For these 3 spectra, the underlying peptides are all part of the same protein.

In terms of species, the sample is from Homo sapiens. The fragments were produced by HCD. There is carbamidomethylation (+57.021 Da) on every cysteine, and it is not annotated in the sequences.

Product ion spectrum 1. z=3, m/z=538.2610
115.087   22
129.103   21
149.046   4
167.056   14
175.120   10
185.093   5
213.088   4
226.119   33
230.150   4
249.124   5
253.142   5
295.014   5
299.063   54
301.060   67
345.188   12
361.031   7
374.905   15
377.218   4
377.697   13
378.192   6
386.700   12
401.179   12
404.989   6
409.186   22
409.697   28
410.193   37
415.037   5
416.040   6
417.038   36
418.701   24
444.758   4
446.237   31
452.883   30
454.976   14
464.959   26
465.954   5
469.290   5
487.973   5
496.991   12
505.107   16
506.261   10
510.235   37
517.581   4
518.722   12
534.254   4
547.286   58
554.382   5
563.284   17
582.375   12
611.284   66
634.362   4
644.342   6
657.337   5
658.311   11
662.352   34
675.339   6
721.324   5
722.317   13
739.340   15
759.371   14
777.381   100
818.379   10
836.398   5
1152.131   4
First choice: KTFEGVDPQTTSM[Oxidation]R
Probability: 99%
Peaks accounted for:
  175.120 y1 +R
  409.186 y3 +SM[Oxidation]
  510.235 y4 +T
  611.284 y5 +T
  739.340 y6 +Q
  836.398 y7 +P
  418.701 y7^2
  230.150 b2 +KT
  377.218 b3 +F
  506.261 b4 +E
  563.284 b5 +G
  662.352 b6 +V
  777.381 b7 +D
  345.188 y3-64
  446.237 y4-64
  547.286 y5-64
  675.339 y6-64
  721.324 y6-18
  722.317 y6-17
  818.379 y7-18
  386.700 y7-64^2
  409.697 y7-18^2
  410.193 y7-17^2
  644.342 b6-18
  759.371 b7-18
  185.093 int(DP-28)
  213.088 int(DP)
  226.119 int(PQ)
  249.124 int(TF)

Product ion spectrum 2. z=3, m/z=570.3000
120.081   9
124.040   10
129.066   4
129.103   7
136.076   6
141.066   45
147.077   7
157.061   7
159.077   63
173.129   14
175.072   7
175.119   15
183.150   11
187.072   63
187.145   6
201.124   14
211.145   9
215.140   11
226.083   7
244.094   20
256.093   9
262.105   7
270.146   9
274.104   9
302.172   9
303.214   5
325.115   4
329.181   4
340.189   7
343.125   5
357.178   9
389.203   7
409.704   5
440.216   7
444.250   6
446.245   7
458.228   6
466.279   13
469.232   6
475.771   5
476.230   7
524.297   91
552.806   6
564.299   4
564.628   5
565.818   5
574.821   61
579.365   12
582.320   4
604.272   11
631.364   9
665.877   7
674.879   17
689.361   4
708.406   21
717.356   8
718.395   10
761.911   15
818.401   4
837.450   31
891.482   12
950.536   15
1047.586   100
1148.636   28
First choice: GESSSITPLEELYKR
Probability: 99%
Peaks accounted for:
  175.119 y1 +R
  303.214 y2 +K
  466.279 y3 +Y
  579.365 y4 +L
  708.406 y5 +E
  837.450 y6 +E
  950.536 y7 +L
  475.771 y7^2
  1047.586 y8 +P
  524.297 y8^2
  1148.636 y9 +T
  574.821 y9^2
  631.364 y10^2 +I
  674.879 y11^2 +S
  718.395 y12^2 +S
  761.911 y13^2 +S
  187.072 b2 +GE
  274.104 b3 +S
  565.818 y9-18^2
  665.877 y11-18^2
  256.093 b3-18
  343.125 b4-18
  159.077 a2
  564.299 prec-18^3
  564.628 prec-17^3
  147.077 int(SS-28)
  157.061 int(SS-18)
  173.129 int(SI-28)
  175.072 int(SS)
  183.150 int(PL-28)
  187.145 int(IT-28)
  201.124 int(SI)
  211.145 int(PL)
  215.140 int(IT)
  244.094 int(SSS-18)
  262.105 int(SSS)
  302.172 int(SIT)
  340.189 int(PLE)
  389.203 int(SSIT)
  469.232 int(PLEE)
  136.076 immonium Y

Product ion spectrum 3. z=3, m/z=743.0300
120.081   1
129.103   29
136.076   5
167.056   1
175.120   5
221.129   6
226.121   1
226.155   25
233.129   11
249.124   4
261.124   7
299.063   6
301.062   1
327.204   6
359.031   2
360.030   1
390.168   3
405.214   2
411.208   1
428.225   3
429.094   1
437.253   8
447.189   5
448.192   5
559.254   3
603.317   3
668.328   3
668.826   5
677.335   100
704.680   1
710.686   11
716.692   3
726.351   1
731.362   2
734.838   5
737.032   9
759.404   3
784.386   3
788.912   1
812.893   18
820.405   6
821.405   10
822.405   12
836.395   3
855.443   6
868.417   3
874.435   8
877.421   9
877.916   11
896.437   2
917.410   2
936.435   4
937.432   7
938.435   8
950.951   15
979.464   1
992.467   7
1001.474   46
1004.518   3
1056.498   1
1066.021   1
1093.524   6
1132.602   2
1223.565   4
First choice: PKTFEGVDPQTTSMRDVYR
Probability: 99%
Peaks accounted for:
  175.120 y1 +R
  437.253 y3 +VY
  677.335 y11^2
  784.386 y13^2 +VD
  812.893 y14^2 +G
  877.421 y15^2 +E
  950.951 y16^2 +F
  1001.474 y17^2 +T
  710.686 y18^3 +K
  226.155 b2 +PK
  327.204 b3 +T
  603.317 b5 +FE
  759.404 b7 +GV
  874.435 b8 +D
  821.405 y6-18
  411.208 y6-18^2
  668.328 y11-18^2
  668.826 y11-17^2
  868.417 y15-18^2
  992.467 y17-18^2
  737.032 prec-18^3
  221.129 int(TF-28)
  226.121 int(PQ)
  249.124 int(TF)
  120.081 immonium F
  136.076 immonium Y
  877.916 y15^2 isotope

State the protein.
Rab GDP dissociation inhibitor alpha (GDI1, P31150).

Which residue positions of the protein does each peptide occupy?
GESSSITPLEELYKR (41-55), PKTFEGVDPQTTSMRDVYR (155-173), KTFEGVDPQTTSMR (156-169).

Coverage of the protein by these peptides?
Covered: 34 of 447 residues = 8%.